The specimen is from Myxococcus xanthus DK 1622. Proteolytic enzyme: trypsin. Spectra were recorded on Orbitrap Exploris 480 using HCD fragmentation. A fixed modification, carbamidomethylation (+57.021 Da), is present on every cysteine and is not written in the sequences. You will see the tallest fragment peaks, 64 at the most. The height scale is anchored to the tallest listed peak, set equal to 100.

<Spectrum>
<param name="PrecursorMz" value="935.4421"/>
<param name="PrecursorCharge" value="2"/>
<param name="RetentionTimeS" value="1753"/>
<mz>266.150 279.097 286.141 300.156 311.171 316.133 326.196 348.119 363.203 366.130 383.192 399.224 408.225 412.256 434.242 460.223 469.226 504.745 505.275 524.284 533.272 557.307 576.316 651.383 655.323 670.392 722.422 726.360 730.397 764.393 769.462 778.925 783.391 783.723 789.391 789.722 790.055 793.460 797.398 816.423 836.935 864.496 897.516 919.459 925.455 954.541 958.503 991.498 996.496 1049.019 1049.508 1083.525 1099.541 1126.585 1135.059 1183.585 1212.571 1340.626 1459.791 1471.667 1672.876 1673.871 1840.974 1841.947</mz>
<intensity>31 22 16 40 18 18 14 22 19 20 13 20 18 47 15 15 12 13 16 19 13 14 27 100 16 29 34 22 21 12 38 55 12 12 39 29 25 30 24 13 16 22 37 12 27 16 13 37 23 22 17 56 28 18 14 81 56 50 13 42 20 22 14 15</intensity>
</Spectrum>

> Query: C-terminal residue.
R = arginine.

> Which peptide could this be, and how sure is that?
LGEVMQESAQAAMSYVR [very high]

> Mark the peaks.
{"int(GEV)": 286.141, "b3": 300.156, "b4": 399.224, "y4": 524.284, "y5": 655.323, "y6": 726.360, "y7": 797.398, "y8": 925.455, "y9": 996.496, "y10": 1083.525, "y11": 1212.571, "y12": 1340.626, "y13": 1471.667}